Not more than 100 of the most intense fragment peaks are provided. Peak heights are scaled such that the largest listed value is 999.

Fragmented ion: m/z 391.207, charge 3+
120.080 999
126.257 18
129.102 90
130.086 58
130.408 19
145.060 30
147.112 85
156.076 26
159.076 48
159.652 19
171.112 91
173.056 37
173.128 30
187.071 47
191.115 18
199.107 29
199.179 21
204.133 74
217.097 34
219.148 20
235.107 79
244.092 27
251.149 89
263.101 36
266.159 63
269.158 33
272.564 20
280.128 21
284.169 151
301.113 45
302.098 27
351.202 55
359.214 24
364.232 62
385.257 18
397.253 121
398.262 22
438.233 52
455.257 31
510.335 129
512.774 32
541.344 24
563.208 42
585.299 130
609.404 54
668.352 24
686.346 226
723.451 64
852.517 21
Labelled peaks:
147.112  y1 +K
284.169  y2 +H
397.253  y3 +L
510.335  y4 +L
609.404  y5 +V
723.451  y6 +N
455.257  y8++ +GE
512.774  y9++ +D
263.101  b2 +FD
563.208  b5 +GEN
129.102  y1-H2O
130.086  y1-NH3
266.159  y2-H2O
235.107  a2
145.060  internal DG-CO
159.076  internal GE-CO
173.056  internal DG
187.071  internal GE
244.092  internal EN
251.149  internal LH
301.113  internal GEN
302.098  internal DGE
364.232  internal LLH
120.080  Imm-F
Best hit: FDGENVLLHK, high, 99%
Modifications: none
Elemental formula: C53H82N14O16
Calculated monoisotopic mass: 1170.6033 Da
Matched intensity: 70%
Bonds covered: 8 of 9
Observed mass: 1170.599 Da
Order not shown by the fragments: G3-E4

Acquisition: Species: Caenorhabditis elegans. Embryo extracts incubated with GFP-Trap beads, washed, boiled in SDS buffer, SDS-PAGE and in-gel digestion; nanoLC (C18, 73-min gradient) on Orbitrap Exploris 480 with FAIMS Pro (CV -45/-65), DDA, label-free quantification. Conditions of this sample: material: embryos; treatment: heat stress (26 °C); extract: GFP-Trap immunoprecipitation. The protein sample was treated with trypsin for digestion. Acquisition details: instrument Orbitrap Exploris 480, fragmentation HCD.